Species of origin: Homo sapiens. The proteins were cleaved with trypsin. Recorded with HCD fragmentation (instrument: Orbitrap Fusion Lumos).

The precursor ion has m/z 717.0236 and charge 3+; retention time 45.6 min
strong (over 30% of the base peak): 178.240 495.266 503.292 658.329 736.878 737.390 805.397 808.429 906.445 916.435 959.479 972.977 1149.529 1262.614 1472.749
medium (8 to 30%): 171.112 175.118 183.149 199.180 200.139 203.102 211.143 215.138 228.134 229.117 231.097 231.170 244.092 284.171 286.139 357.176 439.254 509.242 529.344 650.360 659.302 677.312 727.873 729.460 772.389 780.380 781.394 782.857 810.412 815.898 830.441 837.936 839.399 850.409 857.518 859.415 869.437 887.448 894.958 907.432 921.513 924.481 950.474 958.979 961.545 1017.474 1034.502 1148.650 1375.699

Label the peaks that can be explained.
y2 284.171, y4 495.266, y5 658.329, y6 805.397, y7 906.445, y8 1034.502, y9 1149.529, y10 1262.614, y11 1375.699, y12 1472.749, y12^2 736.878, y13^2 810.412, b2 171.112, b6 677.312, b8 887.448, y8-NH3 1017.474, y8-NH3^2 509.242, y12-H2O^2 727.873, b6-H2O 659.302, b8-H2O 869.437, int. IDQ 357.176, int. PLID 439.254

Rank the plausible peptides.
LGTEEFPLIDQTFYPNHK
Assignment confidence: very strong
Probably mixed in: GPLPLSSQHRGDADQASNILASFGLSAR, 4+, precursor 717.12. Ions: y1 175.118, y5 503.292, y6 650.360, y7 737.390, y8 808.429, y9 921.513